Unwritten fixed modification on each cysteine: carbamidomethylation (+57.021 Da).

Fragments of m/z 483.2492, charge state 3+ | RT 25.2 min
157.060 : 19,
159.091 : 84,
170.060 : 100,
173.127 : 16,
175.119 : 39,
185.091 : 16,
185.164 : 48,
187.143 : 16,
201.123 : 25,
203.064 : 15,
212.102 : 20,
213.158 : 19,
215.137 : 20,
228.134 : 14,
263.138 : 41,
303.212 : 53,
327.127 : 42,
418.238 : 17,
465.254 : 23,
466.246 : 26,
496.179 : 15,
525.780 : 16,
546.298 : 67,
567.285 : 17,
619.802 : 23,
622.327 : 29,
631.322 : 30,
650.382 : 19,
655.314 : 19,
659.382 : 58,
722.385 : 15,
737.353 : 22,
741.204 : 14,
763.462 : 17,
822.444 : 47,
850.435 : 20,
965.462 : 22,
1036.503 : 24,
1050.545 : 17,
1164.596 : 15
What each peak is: [(303.212, "y2 +RK"), (418.238, "y3 +D"), (546.298, "y4 +Q"), (659.382, "y5 +L"), (822.444, "y6 +Y"), (1050.545, "y8 +DL"), (525.780, "y8(2+)"), (1164.596, "y9 +N"), (631.322, "y10(2+) +P"), (622.327, "y10-H2O(2+)"), (496.179, "b4-NH3"), (327.127, "PND internal"), (159.091, "imm(W)")]
First choice: WPNDLYLQDRK (firm, 99%)
Mods: none
Chemical formula: C66H98N18O19
Precursor mass error: +0.1 ppm
Matched intensity: 42%
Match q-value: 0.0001
Protein match: Bifunctional ligase/repressor BirA (birA, P06709)
Position in protein: 173-183
Residues whose order the peaks leave open: D4-L5, R10-K11

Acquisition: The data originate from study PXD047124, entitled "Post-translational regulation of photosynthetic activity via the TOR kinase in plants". The sample derives from Nicotiana benthamiana. Agroinfiltrated leaves; biotin-labelled proteins enriched on streptavidin beads, or GFP-fusions immunoprecipitated with anti-GFP nanobody beads; on-bead or S-trap trypsin digestion; C18 nanoLC, Q Exactive Plus positive mode, top-10 DDA. Experimental condition: material: leaf; treatment: biotin labelling; extract: streptavidin enrichment of biotinylated proteins. The digest was prepared with trypsin. Which fragmentation method? HCD.